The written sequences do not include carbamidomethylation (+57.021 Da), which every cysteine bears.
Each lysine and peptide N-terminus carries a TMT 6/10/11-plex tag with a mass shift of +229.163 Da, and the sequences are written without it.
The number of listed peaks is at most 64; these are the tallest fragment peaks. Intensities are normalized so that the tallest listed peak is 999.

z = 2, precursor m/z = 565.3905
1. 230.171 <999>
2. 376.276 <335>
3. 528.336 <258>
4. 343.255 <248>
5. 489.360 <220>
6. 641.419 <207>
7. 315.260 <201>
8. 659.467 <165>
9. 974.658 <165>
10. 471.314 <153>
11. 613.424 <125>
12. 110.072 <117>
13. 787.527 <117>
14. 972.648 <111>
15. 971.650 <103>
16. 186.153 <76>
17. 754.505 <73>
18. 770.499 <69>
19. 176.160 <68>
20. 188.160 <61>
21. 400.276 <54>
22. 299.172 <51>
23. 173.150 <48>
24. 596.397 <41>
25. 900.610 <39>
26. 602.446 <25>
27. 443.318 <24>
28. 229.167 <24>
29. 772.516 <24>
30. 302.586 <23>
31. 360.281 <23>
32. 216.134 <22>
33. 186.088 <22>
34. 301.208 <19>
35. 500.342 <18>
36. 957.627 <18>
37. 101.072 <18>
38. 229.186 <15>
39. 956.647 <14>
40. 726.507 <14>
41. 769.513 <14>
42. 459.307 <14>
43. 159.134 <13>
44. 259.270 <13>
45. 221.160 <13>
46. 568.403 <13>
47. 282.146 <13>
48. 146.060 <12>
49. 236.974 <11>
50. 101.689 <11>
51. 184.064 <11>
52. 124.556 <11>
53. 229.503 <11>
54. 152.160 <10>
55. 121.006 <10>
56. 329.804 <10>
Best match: LGAGLIK (confidence 98%)
Theoretical neutral mass: 1128.7636 Da
Mass error: +2.5 ppm
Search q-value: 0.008
Protein: Lipase maturation factor 1 (Lmf1, Q3U3R4)
Protein's organism: Mus musculus
Stretches of unproven order: none
What each peak is:
1. 230.171 <999> cleaved tag
2. 376.276 <335> y1+
3. 528.336 <258> b4+
4. 343.255 <248> b1+
5. 489.360 <220> y2+
6. 641.419 <207> b5+
7. 315.260 <201> a1+
8. 659.467 <165> y4+
9. 974.658 <165> unknown
10. 471.314 <153> b3+
11. 613.424 <125> a5+
12. 110.072 <117> unknown
13. 787.527 <117> y6+
14. 972.648 <111> unknown
15. 971.650 <103> unknown
16. 186.153 <76> unknown
17. 754.505 <73> b6+
18. 770.499 <69> y6-NH3+
19. 176.160 <68> unknown
20. 188.160 <61> unknown
21. 400.276 <54> b2+
22. 299.172 <51> int. GAGL
23. 173.150 <48> unknown
24. 596.397 <41> unknown
25. 900.610 <39> unknown
26. 602.446 <25> y3+
27. 443.318 <24> a3+
28. 229.167 <24> unknown
29. 772.516 <24> unknown
30. 302.586 <23> unknown
31. 360.281 <23> unknown
32. 216.134 <22> unknown
33. 186.088 <22> int. GAG
34. 301.208 <19> unknown
35. 500.342 <18> a4+
36. 957.627 <18> unknown
37. 101.072 <18> unknown
38. 229.186 <15> unknown
39. 956.647 <14> unknown
40. 726.507 <14> a6+
41. 769.513 <14> unknown
42. 459.307 <14> unknown
43. 159.134 <13> unknown
44. 259.270 <13> unknown
45. 221.160 <13> unknown
46. 568.403 <13> unknown
47. 282.146 <13> unknown
48. 146.060 <12> unknown
49. 236.974 <11> unknown
50. 101.689 <11> unknown
51. 184.064 <11> unknown
52. 124.556 <11> unknown
53. 229.503 <11> unknown
54. 152.160 <10> unknown
55. 121.006 <10> unknown
56. 329.804 <10> unknown

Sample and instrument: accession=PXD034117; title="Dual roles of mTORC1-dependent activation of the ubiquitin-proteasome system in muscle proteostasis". Origin (species): Mus musculus. The peptides come from proteins digested with trypsin. The spectra were recorded on Q Exactive HF.